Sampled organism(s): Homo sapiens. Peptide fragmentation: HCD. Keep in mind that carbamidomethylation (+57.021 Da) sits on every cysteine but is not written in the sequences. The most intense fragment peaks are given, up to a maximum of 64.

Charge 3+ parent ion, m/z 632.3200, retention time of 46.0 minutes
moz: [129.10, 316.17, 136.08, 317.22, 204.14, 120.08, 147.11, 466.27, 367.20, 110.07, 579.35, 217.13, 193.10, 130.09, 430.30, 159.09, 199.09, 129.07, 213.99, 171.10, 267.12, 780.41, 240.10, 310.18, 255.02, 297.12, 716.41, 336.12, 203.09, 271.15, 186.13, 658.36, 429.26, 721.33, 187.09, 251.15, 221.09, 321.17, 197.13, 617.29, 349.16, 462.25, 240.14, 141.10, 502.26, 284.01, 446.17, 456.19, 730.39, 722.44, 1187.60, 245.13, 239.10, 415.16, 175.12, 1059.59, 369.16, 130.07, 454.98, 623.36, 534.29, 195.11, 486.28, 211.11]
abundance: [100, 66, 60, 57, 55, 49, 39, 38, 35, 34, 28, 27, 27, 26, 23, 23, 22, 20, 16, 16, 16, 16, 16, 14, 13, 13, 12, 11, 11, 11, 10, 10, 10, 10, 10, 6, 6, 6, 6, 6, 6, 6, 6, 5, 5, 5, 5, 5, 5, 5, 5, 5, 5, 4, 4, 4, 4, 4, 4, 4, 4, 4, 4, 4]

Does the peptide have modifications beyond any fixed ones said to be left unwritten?
No, none.

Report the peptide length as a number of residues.
Peptide length = 16 residues.

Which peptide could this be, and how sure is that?
GYDPFKEDLNHLVGYK
Confidence in the match: 0.99
Next best: nothing close

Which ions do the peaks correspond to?
147.11	y1
310.18	y2
367.20	y3
466.27	y4
579.35	y5
716.41	y6
1187.60	y10
658.36	y11++
780.41	y13++
221.09	b2
336.12	b3
129.10	y1-H2O
130.09	y1-NH3
203.09	b2-H2O
415.16	b4-H2O
193.10	a2
617.29	internal-PFKED
730.39	internal-PFKEDL
110.07	imm. H
120.08	imm. F
136.08	imm. Y

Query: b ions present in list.
b2 and b3.

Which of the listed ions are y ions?
y1, y2, y3, y4, y5, y6, y10, y11 and y13.